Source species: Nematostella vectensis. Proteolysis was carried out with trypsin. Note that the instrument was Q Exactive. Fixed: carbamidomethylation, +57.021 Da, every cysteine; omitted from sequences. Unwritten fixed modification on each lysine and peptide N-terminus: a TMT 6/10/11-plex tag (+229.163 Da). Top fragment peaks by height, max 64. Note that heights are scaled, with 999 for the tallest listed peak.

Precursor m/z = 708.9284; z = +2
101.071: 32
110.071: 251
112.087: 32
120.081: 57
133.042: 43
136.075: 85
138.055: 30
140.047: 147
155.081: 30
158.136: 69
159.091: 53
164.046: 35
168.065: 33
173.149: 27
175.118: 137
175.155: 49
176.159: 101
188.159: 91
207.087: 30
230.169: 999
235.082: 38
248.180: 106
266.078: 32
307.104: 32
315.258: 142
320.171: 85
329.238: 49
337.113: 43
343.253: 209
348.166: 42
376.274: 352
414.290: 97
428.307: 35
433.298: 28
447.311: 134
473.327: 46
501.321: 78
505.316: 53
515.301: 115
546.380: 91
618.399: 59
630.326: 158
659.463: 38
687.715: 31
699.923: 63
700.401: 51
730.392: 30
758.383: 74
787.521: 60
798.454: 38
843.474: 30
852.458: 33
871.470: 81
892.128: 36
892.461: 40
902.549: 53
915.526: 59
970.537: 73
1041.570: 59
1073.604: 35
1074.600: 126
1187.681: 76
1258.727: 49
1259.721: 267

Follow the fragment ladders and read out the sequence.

The 2+ precursor ion, m/z 708.9284, has neutral mass 1415.842 Da.

y ladder, starting at 19.018 for water plus a proton, read from the C-terminus:
y1 376.274: +357.256 = K(+229.16)
y2 447.311: +71.037 = A
y3 546.380: +99.069 = V
y4 659.463: +113.083 = L/I
y5 787.521: +128.058 = Q
y6 902.549: +115.028 = D
y8 1074.600: +172.051 = a mass that would fit D + G
Going from the last y ion to the whole peptide (MH+): 342.25 = L/I with the terminal +229.16

b ions: N-terminus first, starting mass one proton (1.007):
b1 343.253: +342.246 = L/I with the terminal +229.16
b3 515.301: +172.048 = a mass that would fit D + G
b4 630.326: +115.025 = D
b5 758.383: +128.057 = Q
b6 871.470: +113.087 = L/I
b7 970.537: +99.067 = V
b8 1041.570: +71.033 = A
Delta (MH+ - H2O - last b): 357.27 = K(+229.16)

Sequence with mass gaps: L[172.048]DQLVAK. L stands for leucine or isoleucine, which have the same mass.

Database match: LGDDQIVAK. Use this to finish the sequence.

172.048 = GD (calculated 172.048)
Whole peptide: calculated 1415.839 Da, measured 1415.842.

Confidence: 99%
Annotation: immonium Q 101.071, whole tag 230.169, a1 315.258, b1 343.253, y1 376.274, y2 447.311, b3 515.301, y3 546.380, b4 630.326, y4 659.463, prec-H2O 2+ 699.923, a5 730.392, b5 758.383, y5 787.521, a6 843.474, b6 871.470, y6 902.549, b7 970.537, b8 1041.570, y8 1074.600